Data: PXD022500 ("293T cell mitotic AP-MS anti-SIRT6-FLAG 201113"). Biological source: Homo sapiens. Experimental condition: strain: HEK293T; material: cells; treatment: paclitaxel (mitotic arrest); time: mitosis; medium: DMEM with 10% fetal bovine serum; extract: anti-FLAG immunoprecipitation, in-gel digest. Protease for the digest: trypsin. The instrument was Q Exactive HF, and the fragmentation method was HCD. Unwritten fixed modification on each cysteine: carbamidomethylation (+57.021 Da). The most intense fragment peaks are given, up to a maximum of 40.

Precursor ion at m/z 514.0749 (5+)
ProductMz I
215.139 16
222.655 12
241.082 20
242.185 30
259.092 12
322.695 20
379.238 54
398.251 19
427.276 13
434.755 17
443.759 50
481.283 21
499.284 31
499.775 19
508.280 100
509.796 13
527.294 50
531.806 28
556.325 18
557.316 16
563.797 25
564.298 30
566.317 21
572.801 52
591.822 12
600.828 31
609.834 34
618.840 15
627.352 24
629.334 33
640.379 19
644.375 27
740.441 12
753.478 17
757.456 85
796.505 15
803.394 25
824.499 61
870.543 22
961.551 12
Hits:
* RLQELLAHTSSWEEELAELRR	secure
Mods: none; Molecular formula: C111H180N34O36; Theoretical neutral mass: 2565.3299 Da; Intensity explained: 69%; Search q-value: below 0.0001; Source protein: FYVE and coiled-coil domain-containing protein 1 (FYCO1, Q9BQS8); Location: 472-492
Peak identities:
y8++: 508.28
b7+: 824.50
y6++: 379.24
y9++: 572.80
y7++: 443.76
b4+: 527.29
b11-H2O++: 609.83
y9-H2O++ iso1: 564.30
b9++: 531.81
y13++: 803.39
y9-H2O++: 563.80
y5-NH3+: 627.35
b10-H2O++: 566.32
b8++: 481.28
y5++: 322.70
EE-H2O internal: 241.08
b5+: 640.38
b3+: 398.25
y4-NH3+: 556.33
y7-H2O++: 434.76
a7+: 796.51
b11++: 618.84
y3-NH3+: 427.28
y3++: 222.66
b8+: 961.55
y6-NH3+: 740.44
EE internal: 259.09